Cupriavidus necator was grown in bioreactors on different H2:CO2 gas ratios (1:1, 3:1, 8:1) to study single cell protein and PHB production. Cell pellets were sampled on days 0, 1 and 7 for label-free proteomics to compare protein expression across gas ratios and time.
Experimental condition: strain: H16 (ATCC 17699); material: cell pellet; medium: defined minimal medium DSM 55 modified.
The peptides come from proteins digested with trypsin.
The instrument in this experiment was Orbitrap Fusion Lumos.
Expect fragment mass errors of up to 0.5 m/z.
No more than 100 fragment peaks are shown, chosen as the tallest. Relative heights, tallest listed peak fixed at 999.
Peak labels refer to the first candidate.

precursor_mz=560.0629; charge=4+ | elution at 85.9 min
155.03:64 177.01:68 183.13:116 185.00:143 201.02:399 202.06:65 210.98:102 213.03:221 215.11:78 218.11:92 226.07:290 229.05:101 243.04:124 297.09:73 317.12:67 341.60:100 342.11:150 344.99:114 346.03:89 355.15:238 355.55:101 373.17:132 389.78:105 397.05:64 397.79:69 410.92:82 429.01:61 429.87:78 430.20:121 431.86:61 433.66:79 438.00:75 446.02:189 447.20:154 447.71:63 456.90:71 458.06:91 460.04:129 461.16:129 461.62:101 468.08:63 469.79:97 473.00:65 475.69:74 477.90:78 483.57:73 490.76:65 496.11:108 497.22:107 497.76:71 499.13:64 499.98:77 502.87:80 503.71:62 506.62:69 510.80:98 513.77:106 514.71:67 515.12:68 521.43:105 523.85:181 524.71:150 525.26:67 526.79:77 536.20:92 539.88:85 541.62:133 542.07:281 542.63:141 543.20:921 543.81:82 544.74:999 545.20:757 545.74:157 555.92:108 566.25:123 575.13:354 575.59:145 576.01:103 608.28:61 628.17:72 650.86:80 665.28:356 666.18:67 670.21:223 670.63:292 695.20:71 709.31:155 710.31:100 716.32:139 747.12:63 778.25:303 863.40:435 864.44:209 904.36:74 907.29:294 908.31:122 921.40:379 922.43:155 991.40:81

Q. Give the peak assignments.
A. y2 +AK (218.11), y3 +V (317.12), y4 +E (446.02), y5 +V (545.20), y7 +GN (716.32), y8 +F (863.40), y9 +K (991.40), y10++ +P (544.74), y12++ +PD (650.86), y15+++ +DVL (543.20), b2 +EV (229.05), b10++ (575.13), b2-H2O (210.98), a2 (201.02), y8 iso1 (864.44)

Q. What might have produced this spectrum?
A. EVPKRDVLPDPKFGNVEVAK
How sure: firm